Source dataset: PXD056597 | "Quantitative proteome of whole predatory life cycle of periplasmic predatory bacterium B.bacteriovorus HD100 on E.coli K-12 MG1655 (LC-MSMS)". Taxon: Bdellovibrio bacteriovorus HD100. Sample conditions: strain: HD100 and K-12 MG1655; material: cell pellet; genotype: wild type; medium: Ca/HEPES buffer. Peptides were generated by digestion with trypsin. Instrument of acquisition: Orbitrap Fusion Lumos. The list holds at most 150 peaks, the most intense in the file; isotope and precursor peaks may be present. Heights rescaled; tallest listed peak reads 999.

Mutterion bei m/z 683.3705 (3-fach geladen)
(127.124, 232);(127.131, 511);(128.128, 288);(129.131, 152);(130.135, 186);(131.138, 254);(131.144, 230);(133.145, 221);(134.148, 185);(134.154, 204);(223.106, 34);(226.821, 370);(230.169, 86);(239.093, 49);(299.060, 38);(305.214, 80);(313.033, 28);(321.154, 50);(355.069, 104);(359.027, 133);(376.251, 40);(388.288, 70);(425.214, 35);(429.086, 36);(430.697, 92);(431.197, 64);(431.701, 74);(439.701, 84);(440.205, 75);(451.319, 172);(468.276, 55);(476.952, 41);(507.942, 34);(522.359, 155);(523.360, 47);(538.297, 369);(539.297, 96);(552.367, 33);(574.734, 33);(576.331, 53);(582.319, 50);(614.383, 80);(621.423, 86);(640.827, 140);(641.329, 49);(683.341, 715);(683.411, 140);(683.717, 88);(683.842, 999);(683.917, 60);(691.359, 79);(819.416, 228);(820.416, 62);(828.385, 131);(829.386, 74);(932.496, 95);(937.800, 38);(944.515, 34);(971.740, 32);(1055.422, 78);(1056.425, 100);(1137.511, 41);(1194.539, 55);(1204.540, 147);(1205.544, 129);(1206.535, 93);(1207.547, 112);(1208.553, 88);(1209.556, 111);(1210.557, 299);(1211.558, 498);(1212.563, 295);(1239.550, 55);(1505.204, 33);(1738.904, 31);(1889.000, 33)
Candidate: (+304.21)-AEADQIYNAM(+15.99)VAK(+304.21)
Confidence in the match: high, 99%
Modifications: a TMTpro tag on the N-terminus, oxidation on M10 and a TMTpro tag on K13 | Formula: C77[13C]14H148N18[15N]4O28S | Precursor mass error: -0.4 ppm | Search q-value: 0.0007 | Protein match: Dipeptidyl anminopeptidase (Bd2519, Q6MK90) | Residues: 587-599 | Species: Bdellovibrio bacteriovorus | Precursor neutral mass: 2047.090 Da | Order not fixed by the main ion series: E2-A3, Y7-M10
Assignments: {"127.124": "reporter ion", "127.131": "reporter ion", "128.128": "reporter ion", "129.131": "reporter ion", "130.135": "reporter ion", "131.138": "reporter ion", "131.144": "reporter ion", "133.145": "reporter ion", "134.148": "reporter ion", "134.154": "reporter ion", "305.214": "cleaved tag", "376.251": "b1", "451.319": "y1", "522.359": "y2", "523.360": "y2 M+1", "576.331": "b3", "621.423": "y3", "691.359": "b4", "819.416": "b5", "820.416": "b5 M+1", "932.496": "b6"}